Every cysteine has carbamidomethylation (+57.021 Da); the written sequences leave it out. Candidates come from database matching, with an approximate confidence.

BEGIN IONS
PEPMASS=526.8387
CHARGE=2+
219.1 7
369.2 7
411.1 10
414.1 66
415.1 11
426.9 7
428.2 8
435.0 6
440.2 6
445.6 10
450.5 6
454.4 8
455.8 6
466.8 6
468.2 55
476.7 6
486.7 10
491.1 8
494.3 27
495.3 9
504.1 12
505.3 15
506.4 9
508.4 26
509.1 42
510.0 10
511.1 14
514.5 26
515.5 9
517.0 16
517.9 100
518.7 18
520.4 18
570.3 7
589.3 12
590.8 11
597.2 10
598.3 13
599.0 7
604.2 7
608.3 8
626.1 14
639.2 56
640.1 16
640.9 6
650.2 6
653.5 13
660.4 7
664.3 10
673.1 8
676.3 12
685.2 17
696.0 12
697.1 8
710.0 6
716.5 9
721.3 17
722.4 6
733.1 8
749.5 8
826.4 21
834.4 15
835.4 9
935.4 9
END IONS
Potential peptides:
* KTALPPILTV (almost certain)
PTMs: none
Precursor mass error: -1.2 ppm
Explained intensity: 40%
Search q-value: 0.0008
Protein match: Phospholipase D (KP509_21G083200, A0A8T2SBY7)
Residues: 800-809
Taxon: Ceratopteris richardii
What each peak is: precursor-H2O^2 517.9 | b4 414.1 | y6 639.2 | b9^2 468.2 | b7 721.3 | y6 13C 640.1 | b8 834.4 | b5 511.1 | b4 13C 415.1 | b8 13C 835.4 | b9 935.4 | b6 608.3 | y2 219.1 | b7 13C 722.4

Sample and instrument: The sample material stems from Ceratopteris richardii. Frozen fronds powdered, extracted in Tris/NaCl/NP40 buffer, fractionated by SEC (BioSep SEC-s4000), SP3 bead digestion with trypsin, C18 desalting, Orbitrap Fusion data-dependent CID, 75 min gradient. The sample: run type: fraction series; material: frond extract; extract: native extract, size exclusion chromatography. Enzyme: trypsin. Instrument | Orbitrap Fusion. Fragment masses are of low resolution, good to about 0.5 m/z.